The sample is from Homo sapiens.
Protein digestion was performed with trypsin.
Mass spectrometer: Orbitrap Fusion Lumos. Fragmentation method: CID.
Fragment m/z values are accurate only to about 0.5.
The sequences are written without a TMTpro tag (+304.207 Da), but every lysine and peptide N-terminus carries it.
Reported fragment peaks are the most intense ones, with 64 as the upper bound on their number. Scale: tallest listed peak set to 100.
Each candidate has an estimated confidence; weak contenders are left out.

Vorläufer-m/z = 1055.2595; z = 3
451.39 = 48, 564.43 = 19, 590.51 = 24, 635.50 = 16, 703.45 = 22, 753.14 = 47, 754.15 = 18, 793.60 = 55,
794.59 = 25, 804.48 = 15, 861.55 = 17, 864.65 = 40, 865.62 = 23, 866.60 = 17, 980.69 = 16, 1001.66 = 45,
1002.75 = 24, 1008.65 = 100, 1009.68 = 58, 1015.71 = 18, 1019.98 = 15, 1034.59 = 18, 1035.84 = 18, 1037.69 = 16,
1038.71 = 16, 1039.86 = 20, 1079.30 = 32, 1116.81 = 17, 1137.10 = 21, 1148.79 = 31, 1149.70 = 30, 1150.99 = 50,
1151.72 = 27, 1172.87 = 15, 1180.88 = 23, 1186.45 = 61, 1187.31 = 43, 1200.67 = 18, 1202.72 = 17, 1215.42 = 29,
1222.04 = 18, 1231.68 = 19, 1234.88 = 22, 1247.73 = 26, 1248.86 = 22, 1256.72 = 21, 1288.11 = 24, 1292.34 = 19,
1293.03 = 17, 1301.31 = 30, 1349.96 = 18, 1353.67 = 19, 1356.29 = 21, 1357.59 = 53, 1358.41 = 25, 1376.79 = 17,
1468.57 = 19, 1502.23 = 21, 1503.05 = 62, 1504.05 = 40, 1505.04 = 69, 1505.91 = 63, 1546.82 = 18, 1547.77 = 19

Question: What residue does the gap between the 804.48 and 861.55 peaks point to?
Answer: The difference is 57.07, which corresponds to glycine (G), residue mass 57.02.

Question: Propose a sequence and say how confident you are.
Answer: GVEITGFPEAQALGLEVFHAGTALK
Match probability: 99%
Could also be: n/a

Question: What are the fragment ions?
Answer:
451.39 y1
564.43 y2
590.51 b3
635.50 y3
703.45 b4
753.14 b12^2
793.60 y5
794.59 y5 13C
804.48 b5
861.55 b6
864.65 y6
865.62 y6 13C
980.69 a7
1001.66 y7
1002.75 y7 13C
1008.65 b7 or b17^2
1148.79 y8
1150.99 b19^2
1180.88 y20^2
1186.45 b20^2
1234.88 b9
1247.73 y9
1248.86 y9 13C
1288.11 y22^2
1357.59 b24^2
1376.79 y10
1546.82 y12
1547.77 y12 13C